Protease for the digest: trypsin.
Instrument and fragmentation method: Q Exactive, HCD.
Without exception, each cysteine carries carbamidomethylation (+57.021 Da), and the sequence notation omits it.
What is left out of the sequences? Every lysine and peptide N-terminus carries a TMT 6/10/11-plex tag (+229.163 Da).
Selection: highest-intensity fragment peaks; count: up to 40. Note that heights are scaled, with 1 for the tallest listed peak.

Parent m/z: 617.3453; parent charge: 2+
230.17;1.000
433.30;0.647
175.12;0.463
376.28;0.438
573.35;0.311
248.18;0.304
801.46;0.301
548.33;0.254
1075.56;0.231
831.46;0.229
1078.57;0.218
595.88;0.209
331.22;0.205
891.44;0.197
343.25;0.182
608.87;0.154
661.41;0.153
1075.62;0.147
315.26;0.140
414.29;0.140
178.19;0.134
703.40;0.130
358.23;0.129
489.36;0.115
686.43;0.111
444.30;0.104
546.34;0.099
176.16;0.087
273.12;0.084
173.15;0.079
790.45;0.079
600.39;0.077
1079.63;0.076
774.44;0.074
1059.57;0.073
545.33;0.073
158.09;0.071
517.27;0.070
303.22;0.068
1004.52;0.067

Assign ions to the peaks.
175.12 y1 +R | 891.44 y9 | 343.25 b1 +L | 414.29 b2 +A | 545.33 b3 +M | 703.40 b5 +TG | 774.44 b6 +A | 831.46 b7 +G | 1059.57 b9 +ID | 158.09 y1-NH3 | 273.12 y2-NH3 | 315.26 a1 | 230.17 cleaved tag

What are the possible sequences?
LAMTGAGIDR, almost certain, 99%

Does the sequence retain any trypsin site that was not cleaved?
Count: 0.

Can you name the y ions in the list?
y1 and y9.